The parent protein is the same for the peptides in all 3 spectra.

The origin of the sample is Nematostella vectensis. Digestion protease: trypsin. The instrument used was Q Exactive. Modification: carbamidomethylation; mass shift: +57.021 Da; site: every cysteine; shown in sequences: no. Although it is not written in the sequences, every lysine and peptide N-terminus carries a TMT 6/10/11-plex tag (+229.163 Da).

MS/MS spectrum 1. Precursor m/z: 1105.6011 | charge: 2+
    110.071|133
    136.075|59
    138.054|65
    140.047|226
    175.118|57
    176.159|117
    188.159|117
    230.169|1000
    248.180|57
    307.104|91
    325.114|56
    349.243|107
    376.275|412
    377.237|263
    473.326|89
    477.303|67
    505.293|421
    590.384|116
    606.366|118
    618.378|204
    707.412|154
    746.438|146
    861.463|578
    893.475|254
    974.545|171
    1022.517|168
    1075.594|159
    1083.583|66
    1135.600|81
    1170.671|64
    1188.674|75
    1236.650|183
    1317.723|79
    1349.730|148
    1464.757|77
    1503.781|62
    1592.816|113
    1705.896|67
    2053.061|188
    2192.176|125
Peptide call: FQIQDITIEGETTEK
Confidence: 99%
Fragment annotation: [(230.169, "cleaved tag"), (349.243, "a1"), (376.275, "y1"), (377.237, "b1"), (477.303, "a2"), (505.293, "b2"), (590.384, "a3"), (606.366, "y3"), (618.378, "b3"), (707.412, "y4"), (746.438, "b4"), (861.463, "b5"), (893.475, "y6"), (974.545, "b6"), (1022.517, "y7"), (1075.594, "b7"), (1135.600, "y8"), (1170.671, "b8-H2O"), (1188.674, "b8"), (1236.650, "y9"), (1317.723, "b9"), (1349.730, "y10"), (1464.757, "y11"), (1503.781, "b11"), (1592.816, "y12")]

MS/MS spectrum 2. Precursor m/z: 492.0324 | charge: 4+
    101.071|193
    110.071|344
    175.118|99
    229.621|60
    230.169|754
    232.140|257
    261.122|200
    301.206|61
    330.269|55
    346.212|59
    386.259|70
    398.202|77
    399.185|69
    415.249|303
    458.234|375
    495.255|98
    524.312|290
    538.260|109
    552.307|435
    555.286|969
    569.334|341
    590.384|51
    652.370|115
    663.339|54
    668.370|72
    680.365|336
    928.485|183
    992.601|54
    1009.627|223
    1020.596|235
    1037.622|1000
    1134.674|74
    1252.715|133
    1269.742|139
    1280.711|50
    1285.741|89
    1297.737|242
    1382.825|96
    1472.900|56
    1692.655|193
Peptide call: ANHQKPYIPPEGR
Confidence: 99%
Fragment annotation: [(101.071, "immonium Q"), (110.071, "immonium H"), (175.118, "y1"), (229.621, "y4 2+"), (230.169, "cleaved tag"), (232.140, "y2"), (261.122, "internal PY"), (301.206, "b1"), (415.249, "b2"), (458.234, "y4"), (524.312, "a3"), (538.260, "y5-NH3"), (552.307, "b3"), (555.286, "y5"), (652.370, "a4"), (663.339, "b4-NH3"), (668.370, "y6"), (680.365, "b4"), (928.485, "y8"), (1009.627, "a5"), (1020.596, "b5-NH3"), (1037.622, "b5"), (1134.674, "b6"), (1269.742, "a7"), (1280.711, "b7-NH3"), (1285.741, "y9"), (1297.737, "b7")]

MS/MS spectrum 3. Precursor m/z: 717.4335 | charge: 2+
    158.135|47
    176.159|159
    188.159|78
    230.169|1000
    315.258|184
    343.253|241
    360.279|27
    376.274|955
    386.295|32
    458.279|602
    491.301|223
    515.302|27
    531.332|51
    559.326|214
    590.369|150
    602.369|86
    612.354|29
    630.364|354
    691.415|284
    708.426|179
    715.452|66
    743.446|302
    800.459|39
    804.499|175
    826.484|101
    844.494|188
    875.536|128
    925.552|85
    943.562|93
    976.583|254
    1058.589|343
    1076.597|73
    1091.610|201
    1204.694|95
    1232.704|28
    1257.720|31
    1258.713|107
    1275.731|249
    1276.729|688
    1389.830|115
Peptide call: LDTALTVDK
Confidence: 99%
Fragment annotation: [(230.169, "cleaved tag"), (315.258, "a1"), (343.253, "b1"), (376.274, "y1"), (458.279, "b2"), (491.301, "y2"), (531.332, "a3"), (559.326, "b3"), (590.369, "y3"), (602.369, "a4"), (612.354, "b4-H2O"), (630.364, "b4"), (691.415, "y4"), (708.426, "prec-H2O 2+"), (715.452, "a5"), (743.446, "b5"), (804.499, "y5"), (826.484, "b6-H2O"), (844.494, "b6"), (875.536, "y6"), (925.552, "b7-H2O"), (943.562, "b7"), (976.583, "y7"), (1058.589, "b8"), (1091.610, "y8")]

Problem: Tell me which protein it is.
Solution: Spectrin beta chain (NEMVEDRAFT_v1g165235, A7S1C0).